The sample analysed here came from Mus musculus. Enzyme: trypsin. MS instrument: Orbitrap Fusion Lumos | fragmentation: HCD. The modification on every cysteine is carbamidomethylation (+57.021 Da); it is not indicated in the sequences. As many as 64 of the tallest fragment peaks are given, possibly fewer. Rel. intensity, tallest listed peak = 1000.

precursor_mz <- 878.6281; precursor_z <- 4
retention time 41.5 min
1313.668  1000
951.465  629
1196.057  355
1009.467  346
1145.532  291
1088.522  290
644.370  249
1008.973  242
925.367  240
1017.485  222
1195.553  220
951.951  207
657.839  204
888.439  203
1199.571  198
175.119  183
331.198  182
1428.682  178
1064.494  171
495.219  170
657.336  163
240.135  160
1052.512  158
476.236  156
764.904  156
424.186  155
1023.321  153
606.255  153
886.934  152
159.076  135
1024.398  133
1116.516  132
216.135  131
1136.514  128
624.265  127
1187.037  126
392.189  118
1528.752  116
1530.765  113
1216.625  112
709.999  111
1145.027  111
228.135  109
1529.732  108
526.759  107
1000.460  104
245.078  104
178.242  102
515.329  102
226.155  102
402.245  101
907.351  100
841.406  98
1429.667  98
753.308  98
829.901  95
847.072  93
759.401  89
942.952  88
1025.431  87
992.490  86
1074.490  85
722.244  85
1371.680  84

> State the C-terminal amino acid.
Residue: arginine (R).

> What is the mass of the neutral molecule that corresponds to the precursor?
With 1.00728 as the proton mass, (m/z − 1.00728) × 4 = 3510.483 Da.

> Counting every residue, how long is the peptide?
The peptide is 31 residues long.

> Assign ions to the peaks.
159.076 int TG
175.119 y1
216.135 int SK
226.155 int KP
228.135 int LN
240.135 b2
245.078 int ED
402.245 y3
424.186 b4-H3PO4
495.219 b5-H3PO4
515.329 y4
624.265 b6-H3PO4
644.370 y5
657.336 y11(2+)
657.839 y11(2+)+i
722.244 b6
753.308 b7-H3PO4
759.401 y6
764.904 y13(2+)
886.934 y15(2+)
888.439 y7
925.367 b9-H3PO4
942.952 y16-NH3(2+)
951.465 y16(2+)
1000.460 y8-NH3
1008.973 y17(2+)
1009.467 y17(2+)+i
1017.485 y8
1023.321 b9
1064.494 y18-NH3(2+)
1088.522 y9
1116.516 y19(2+)
1136.514 y20-NH3(2+)
1145.027 y20(2+)
1145.532 y20(2+)+i
1187.037 y21-NH3(2+)
1195.553 y21(2+)
1196.057 y21(2+)+i
1216.625 y10
1313.668 y11

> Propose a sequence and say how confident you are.
[Gln->pyro-Glu]-QKS[Phospho]DAEEDGVTGSQDEEDSKPKAEEDEILNR 0.99